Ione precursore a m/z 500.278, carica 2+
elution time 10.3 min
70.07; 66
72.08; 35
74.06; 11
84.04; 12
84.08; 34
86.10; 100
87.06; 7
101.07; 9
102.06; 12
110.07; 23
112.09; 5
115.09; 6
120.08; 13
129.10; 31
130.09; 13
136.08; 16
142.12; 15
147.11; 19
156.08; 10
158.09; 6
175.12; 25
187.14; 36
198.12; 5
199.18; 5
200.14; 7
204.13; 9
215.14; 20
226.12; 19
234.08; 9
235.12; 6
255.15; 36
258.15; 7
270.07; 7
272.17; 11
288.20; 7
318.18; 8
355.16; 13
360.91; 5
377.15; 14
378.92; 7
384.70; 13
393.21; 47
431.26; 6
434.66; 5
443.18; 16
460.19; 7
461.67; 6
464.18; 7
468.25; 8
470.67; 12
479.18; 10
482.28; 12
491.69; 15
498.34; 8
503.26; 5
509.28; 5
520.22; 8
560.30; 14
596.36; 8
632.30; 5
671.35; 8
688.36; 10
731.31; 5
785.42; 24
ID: ITPQEINGK (0.99)
Mods: none; Chemical formula: C43H74N12O15; Calculated monoisotopic mass: 998.5397 Da; Intensity explained: 57%; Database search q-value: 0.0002; Protein: Alpha-actinin-1 (ACTN1, P12814); Position in protein: 595-603; Species: Homo sapiens; Specificity: one end was not made by the enzyme
Fragment matches:
70.07,imm P
74.06,imm T
84.04,imm E-H2O
84.08,imm K-NH3
86.10,imm L/I
87.06,imm N
101.07,imm Q
102.06,imm E
129.10,y1-H2O+
130.09,y1-NH3+
147.11,y1+
187.14,a2+
198.12,PQ-CO internal
204.13,y2+
215.14,b2+
226.12,PQ internal
318.18,y3+
355.16,PQE internal
384.70,y7-NH3++
393.21,y7++
431.26,y4+
468.25,PQEI internal
560.30,y5+
688.36,y6+
785.42,y7+

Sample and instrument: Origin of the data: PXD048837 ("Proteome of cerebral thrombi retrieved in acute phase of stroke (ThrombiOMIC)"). organism=Homo sapiens. Proteomic profiling of cerebral thrombi retrieved by mechanical thrombectomy from acute ischemic stroke patients with large vessel occlusion, aimed at finding biomarkers of clinical outcome and understanding stroke physiopathology. Thrombus lysates were separated into gel portions (130-40 kDa and 40-15 kDa) and analysed by label-free LC-MS/MS; these runs are the 130-40 kDa portion of six thrombi. Experimental condition: material: cerebral thrombus; clinical group: acute ischemic stroke with large vessel occlusion; treatment: mechanical thrombectomy; extract: gel portion 130-40 kDa, in-gel tryptic digest. Cleavage enzyme: trypsin. The mass spectrometer used was Q Exactive, with HCD as the fragmentation method.